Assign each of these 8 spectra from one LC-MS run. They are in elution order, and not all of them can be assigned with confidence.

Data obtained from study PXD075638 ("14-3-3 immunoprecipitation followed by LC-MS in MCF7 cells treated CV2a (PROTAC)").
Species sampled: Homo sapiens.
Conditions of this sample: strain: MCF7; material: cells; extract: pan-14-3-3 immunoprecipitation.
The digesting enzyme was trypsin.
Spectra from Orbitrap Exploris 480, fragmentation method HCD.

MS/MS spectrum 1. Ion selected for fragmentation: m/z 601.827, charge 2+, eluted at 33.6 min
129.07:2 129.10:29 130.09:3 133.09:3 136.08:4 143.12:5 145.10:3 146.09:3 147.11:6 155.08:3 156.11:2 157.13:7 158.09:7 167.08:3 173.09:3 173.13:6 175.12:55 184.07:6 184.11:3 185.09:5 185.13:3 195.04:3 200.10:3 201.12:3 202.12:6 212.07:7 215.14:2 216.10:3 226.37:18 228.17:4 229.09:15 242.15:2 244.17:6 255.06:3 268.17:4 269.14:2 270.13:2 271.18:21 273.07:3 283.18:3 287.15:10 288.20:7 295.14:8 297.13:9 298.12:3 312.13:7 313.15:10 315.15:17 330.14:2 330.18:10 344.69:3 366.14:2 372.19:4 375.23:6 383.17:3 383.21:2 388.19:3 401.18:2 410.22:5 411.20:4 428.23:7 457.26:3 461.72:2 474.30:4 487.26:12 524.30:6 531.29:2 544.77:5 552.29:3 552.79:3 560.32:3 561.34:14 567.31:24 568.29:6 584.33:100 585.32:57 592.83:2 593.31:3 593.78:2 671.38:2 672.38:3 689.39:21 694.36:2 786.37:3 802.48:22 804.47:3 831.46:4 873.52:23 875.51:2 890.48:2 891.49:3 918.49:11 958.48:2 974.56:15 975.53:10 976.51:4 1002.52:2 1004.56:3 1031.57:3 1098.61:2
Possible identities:
1. NNTALQSVSLR, 99%
Calculated monoisotopic mass: 1201.6415 Da
Matched intensity: 29%
Backbone bonds with an ion: 8 of 10
Order not fixed by the main ion series: S7-V8
Explained peaks: 175.12 [y1], 288.20 [y2], 375.23 [y3], 561.34 [y5], 689.39 [y6], 802.48 [y7], 873.52 [y8], 974.56 [y9], 229.09 [b2], 330.14 [b3], 401.18 [b4], 158.09 [y1-NH3], 271.18 [y2-NH3], 671.38 [y6-H2O], 212.07 [b2-NH3], 312.13 [b3-H2O], 383.17 [b4-H2O], 592.83 [precursor-H2O++]

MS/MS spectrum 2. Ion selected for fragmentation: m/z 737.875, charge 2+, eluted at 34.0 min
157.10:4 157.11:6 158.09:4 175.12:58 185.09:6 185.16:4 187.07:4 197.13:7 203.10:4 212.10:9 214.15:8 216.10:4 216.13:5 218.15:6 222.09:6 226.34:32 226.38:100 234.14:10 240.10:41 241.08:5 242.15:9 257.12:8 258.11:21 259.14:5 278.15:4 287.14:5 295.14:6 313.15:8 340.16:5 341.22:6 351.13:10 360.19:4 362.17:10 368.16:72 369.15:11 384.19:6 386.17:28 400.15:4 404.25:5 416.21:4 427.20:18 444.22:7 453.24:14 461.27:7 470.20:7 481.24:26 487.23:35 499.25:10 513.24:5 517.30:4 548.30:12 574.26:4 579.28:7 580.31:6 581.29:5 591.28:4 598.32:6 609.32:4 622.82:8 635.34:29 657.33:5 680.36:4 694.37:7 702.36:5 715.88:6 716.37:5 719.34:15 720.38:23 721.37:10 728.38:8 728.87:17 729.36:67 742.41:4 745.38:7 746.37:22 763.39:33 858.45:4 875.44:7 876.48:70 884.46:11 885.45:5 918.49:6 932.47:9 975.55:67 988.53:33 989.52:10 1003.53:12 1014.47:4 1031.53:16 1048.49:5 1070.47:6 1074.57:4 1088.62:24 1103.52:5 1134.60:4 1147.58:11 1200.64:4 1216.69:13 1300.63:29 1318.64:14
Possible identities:
1. RSQDLGVQFPGDR, 99%
Calculated monoisotopic mass: 1473.7324 Da
Matched intensity: 27%
Backbone bonds with an ion: 8 of 12
Order not fixed by the main ion series: S2-D4, P10-D12
Explained peaks: 175.12 [y1], 444.22 [y4], 591.28 [y5], 719.34 [y6], 875.44 [y8], 988.53 [y9], 1318.64 [y12], 487.23 [b4], 657.33 [b6], 884.46 [b8], 1031.53 [b9], 1300.63 [b12], 157.11 [y1-H2O], 158.09 [y1-NH3], 427.20 [y4-NH3], 574.26 [y5-NH3], 470.20 [b4-NH3], 1003.53 [a9], 728.87 [precursor-H2O++], 729.36 [precursor-NH3++]

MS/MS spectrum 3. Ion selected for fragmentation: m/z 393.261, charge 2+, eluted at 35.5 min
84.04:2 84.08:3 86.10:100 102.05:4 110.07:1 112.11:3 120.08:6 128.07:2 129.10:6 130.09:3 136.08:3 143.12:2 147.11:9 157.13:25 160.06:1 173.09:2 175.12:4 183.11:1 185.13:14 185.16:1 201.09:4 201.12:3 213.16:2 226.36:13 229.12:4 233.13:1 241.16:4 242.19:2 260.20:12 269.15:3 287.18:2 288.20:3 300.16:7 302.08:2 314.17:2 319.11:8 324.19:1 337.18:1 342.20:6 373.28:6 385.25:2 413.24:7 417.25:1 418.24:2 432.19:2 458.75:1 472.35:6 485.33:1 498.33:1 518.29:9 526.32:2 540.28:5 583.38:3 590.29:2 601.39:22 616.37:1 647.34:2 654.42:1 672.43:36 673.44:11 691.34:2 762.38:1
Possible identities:
1. LAEVILK, 99%
Calculated monoisotopic mass: 784.5058 Da
Matched intensity: 75%
Backbone bonds with an ion: 6 of 6
Order not fixed by the main ion series: none
Explained peaks: 147.11 [y1], 260.20 [y2], 373.28 [y3], 472.35 [y4], 601.39 [y5], 672.43 [y6], 185.13 [b2], 314.17 [b3], 413.24 [b4], 526.32 [b5], 129.10 [y1-H2O], 130.09 [y1-NH3], 242.19 [y2-H2O], 583.38 [y5-H2O], 654.42 [y6-H2O], 157.13 [a2], 385.25 [a4], 498.33 [a5], 173.09 [AE-CO internal], 185.16 [VI-CO internal], 201.09 [AE internal], 201.12 [EV-CO internal], 213.16 [VI internal], 229.12 [EV internal], 300.16 [AEV internal], 324.19 [EVI-H2O internal], 342.20 [EVI internal], 84.04 [imm(E-H2O)], 84.08 [imm(K-NH3)], 86.10 [imm(L/I)], 102.05 [imm(E)]

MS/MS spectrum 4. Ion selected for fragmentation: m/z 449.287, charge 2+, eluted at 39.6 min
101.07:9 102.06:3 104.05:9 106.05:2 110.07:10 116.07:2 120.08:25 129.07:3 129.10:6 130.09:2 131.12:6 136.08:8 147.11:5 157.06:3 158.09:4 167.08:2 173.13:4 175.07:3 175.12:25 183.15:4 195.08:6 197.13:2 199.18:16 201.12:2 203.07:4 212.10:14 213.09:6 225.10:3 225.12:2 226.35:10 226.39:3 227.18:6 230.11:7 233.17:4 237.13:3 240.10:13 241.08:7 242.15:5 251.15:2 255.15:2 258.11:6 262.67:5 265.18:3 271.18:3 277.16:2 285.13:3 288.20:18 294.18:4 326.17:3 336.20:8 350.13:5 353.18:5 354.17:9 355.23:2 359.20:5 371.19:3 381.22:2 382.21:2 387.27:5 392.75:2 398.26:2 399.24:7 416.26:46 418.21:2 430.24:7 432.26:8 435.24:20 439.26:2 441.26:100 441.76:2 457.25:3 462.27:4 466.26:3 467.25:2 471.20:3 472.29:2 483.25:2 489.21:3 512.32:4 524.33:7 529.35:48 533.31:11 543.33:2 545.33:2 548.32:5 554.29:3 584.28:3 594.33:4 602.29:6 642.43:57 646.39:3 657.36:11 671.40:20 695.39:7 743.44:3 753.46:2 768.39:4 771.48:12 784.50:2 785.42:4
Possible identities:
1. LIFHLVR, 80%
2. LIFHVLR, 5%
Explained peaks under the best match: 175.12 [y1], 387.27 [y3], 524.33 [y4], 262.67 [y4++], 671.40 [y5], 336.20 [y5++], 392.75 [y6++], 227.18 [b2], 158.09 [y1-NH3], 199.18 [a2], 110.07 [imm(H)], 120.08 [imm(F)]
Probable co-eluting peptide: HSYTLPIASSIR, charge 3, m/z 448.91; its peaks: 225.10 [b2], 288.20 [y2], 462.27 [y4], 489.21 [b4], 533.31 [y5], 602.29 [b5], 646.39 [y6], 743.44 [y7]

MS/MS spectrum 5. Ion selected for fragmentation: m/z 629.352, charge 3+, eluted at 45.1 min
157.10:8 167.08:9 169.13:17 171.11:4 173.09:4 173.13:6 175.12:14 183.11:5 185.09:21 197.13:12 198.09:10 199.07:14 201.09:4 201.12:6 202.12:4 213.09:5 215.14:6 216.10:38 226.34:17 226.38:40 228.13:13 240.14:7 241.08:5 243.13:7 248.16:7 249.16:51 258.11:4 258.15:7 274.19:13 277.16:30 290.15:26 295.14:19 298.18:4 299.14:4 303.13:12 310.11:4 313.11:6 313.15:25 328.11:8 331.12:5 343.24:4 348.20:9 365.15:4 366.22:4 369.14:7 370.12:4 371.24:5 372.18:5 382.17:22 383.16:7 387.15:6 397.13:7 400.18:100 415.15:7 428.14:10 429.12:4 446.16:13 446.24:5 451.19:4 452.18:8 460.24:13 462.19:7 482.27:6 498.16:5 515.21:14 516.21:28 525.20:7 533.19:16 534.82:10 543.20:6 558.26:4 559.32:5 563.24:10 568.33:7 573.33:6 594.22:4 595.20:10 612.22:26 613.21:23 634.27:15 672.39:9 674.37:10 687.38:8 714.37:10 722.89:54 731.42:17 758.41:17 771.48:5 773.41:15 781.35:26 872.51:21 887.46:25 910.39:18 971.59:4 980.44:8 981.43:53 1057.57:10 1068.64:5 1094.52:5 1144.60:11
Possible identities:
1. AGVLTPPDLGPHPPPPAPR, 90%
Calculated monoisotopic mass: 1885.0210 Da
Matched intensity: 10%
Backbone bonds with an ion: 7 of 18
Order not fixed by the main ion series: A1-V3, P7-D8, L9-H12, P13-P18
Explained peaks: 175.12 [y1], 731.42 [y7], 366.22 [y7++], 568.33 [y11++], 674.37 [y13++], 722.89 [y14++], 773.41 [y15++], 228.13 [b3]

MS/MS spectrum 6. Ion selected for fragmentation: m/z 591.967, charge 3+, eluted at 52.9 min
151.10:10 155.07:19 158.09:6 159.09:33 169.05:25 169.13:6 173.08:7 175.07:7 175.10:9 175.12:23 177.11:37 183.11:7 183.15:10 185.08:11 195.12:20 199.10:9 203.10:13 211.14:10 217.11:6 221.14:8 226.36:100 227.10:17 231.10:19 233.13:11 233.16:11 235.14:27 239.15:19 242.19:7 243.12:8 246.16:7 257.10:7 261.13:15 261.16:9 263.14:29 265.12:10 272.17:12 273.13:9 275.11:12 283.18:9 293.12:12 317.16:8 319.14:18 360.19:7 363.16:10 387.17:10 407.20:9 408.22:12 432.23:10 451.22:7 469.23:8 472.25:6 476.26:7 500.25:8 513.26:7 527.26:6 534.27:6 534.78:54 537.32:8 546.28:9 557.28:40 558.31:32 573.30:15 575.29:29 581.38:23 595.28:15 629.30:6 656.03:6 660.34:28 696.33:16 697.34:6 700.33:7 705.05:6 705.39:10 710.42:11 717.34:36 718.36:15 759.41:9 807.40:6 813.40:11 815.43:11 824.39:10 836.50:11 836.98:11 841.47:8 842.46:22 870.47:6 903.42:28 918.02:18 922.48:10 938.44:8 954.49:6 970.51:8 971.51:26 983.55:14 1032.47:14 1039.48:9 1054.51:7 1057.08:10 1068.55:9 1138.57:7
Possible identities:
1. VYLPYVTNQTYQER, 90%
Calculated monoisotopic mass: 1772.8733 Da
Matched intensity: 10%
Backbone bonds with an ion: 7 of 13
Order not fixed by the main ion series: V1-Y2, L3-V6, Y11-E13
Explained peaks: 175.12 [y1], 595.28 [y4], 696.33 [y5], 824.39 [y6], 938.44 [y7], 1039.48 [y8], 263.14 [b2], 158.09 [y1-NH3], 235.14 [a2]
Probable co-eluting peptide: LPEMEPLVPR, charge 2, m/z 590.82; its peaks: 211.14 [b2], 272.17 [y2], 581.38 [y5], 710.42 [y6], 841.47 [y7], 970.51 [y8]

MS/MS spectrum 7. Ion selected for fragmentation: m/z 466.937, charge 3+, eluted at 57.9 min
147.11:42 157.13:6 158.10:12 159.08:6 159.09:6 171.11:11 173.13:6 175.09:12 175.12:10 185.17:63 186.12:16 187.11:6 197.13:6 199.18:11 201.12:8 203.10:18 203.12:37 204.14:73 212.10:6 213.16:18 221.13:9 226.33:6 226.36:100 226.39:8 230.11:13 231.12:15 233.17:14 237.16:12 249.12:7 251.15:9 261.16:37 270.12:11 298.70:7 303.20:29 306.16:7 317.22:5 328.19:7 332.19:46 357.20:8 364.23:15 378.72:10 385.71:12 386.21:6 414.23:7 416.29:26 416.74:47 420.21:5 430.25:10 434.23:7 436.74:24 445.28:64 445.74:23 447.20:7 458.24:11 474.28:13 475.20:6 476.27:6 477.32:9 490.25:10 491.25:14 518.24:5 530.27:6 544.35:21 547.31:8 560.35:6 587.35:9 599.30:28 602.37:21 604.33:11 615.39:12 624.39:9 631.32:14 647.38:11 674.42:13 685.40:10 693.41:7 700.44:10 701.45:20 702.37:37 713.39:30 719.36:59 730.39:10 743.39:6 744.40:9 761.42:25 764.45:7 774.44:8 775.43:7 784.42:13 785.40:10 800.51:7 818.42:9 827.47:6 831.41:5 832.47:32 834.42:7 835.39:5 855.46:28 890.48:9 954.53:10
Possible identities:
1. LIHLFC[Carbamidomethyl]AVLAGGK, 99%
Calculated monoisotopic mass: 1397.7853 Da
Matched intensity: 25%
Backbone bonds with an ion: 10 of 12
Order not fixed by the main ion series: L1-H3
Explained peaks: 147.11 [y1], 204.14 [y2], 261.16 [y3], 332.19 [y4], 445.28 [y5], 544.35 [y6], 364.23 [b3], 477.32 [b4], 624.39 [b5], 784.42 [b6], 855.46 [b7], 954.53 [b8], 186.12 [y2-H2O], 187.11 [y2-NH3], 199.18 [a2], 827.47 [a7]

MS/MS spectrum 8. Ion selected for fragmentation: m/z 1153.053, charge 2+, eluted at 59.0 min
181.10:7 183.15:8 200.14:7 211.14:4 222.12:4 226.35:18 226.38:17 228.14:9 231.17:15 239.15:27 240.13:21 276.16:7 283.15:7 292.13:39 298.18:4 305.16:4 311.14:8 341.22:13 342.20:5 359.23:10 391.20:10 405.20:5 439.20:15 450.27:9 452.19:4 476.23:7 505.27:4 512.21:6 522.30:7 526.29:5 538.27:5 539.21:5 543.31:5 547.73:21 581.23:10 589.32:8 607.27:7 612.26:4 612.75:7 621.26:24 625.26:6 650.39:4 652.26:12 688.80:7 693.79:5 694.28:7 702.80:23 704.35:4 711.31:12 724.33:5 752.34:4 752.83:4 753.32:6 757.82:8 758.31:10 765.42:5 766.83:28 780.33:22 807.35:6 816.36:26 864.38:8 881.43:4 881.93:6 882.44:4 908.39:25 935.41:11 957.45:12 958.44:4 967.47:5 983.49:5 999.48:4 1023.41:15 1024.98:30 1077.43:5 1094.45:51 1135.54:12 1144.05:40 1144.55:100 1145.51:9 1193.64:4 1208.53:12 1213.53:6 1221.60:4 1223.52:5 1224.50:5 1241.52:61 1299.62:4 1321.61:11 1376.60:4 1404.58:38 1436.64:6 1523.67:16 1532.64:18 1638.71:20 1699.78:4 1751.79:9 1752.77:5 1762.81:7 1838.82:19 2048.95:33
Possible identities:
1. QKPISIDSDLLC[Carbamidomethyl]AC[Carbamidomethyl]DLAEEK, 99%
Calculated monoisotopic mass: 2304.0977 Da
Matched intensity: 36%
Backbone bonds with an ion: 15 of 19
Order not fixed by the main ion series: Q1-K2, P3-I4, L11-C12, E19-K20
Explained peaks: 276.16 [y2], 405.20 [y3], 476.23 [y4], 589.32 [y5], 704.35 [y6], 864.38 [y7], 935.41 [y8], 1208.53 [y10], 1321.61 [y11], 1436.64 [y12], 1523.67 [y13], 1638.71 [y14], 1751.79 [y15], 1838.82 [y16], 2048.95 [y18], 1024.98 [y18++], 1077.43 [y9-H2O], 239.15 [b2-H2O], 240.13 [b2-NH3], 450.27 [b4-NH3], 650.39 [b6-NH3], 765.42 [b7-NH3], 967.47 [b9-NH3], 1193.64 [b11-NH3], 1699.78 [b15-NH3], 1144.05 [precursor-H2O++], 1144.55 [precursor-NH3++], 298.18 [PIS internal], 342.20 [DLL internal], 526.29 [PISID internal]